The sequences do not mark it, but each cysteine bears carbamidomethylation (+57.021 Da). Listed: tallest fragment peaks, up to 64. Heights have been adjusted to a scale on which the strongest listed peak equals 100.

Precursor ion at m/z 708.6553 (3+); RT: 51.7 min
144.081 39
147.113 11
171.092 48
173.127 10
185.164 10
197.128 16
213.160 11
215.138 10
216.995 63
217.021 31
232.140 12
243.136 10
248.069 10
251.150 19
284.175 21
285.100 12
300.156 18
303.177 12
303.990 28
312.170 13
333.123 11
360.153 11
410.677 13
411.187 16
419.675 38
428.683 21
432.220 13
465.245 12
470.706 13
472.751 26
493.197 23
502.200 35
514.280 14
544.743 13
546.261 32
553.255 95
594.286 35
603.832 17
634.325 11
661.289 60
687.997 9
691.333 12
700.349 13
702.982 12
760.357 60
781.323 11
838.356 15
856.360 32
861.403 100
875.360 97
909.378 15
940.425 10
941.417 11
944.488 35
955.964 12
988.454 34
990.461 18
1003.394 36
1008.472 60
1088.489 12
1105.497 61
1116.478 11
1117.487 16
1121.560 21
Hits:
  M[Oxidation]HSPQTSAM[Oxidation]LFTVDNEAGR: 99%
Molecular formula: C87H138N26O32S2 | Precursor error: +1.4 ppm | Explained intensity: 39% | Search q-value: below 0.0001 | Taxon: Bos taurus | Precursor neutral mass: 2122.944 Da | Residues whose order the peaks leave open: M1-H2, S3-A8, G18-R19
Identified fragments:
232.140  y2
285.100  b2
303.177  y3
419.675  b8-H2O++
428.683  b8++
432.220  y4
493.197  b9-H2O++
502.200  b9++
546.261  y5
661.289  y6
702.982  prec-NH3+++
760.357  y7
838.356  b8-H2O
856.360  b8
861.403  y8
990.461  y9-H2O
1003.394  b9
1008.472  y9
1088.489  a10
1116.478  b10
1121.560  y10

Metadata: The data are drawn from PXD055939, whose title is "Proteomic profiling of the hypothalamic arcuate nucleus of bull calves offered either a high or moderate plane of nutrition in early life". The sample is from Bos taurus. Tissue homogenised with beads, protein extracted and digested with the PreOmics iST kit; peptides in 3% acetonitrile/0.1% formic acid analysed by label-free nanoLC-MS/MS on an M-Class UPLC coupled to a Q Exactive HF-X; MaxQuant/Andromeda search. Recorded for this sample: material: hypothalamic arcuate nucleus. The proteins underwent trypsin digestion. Which fragmentation method? HCD.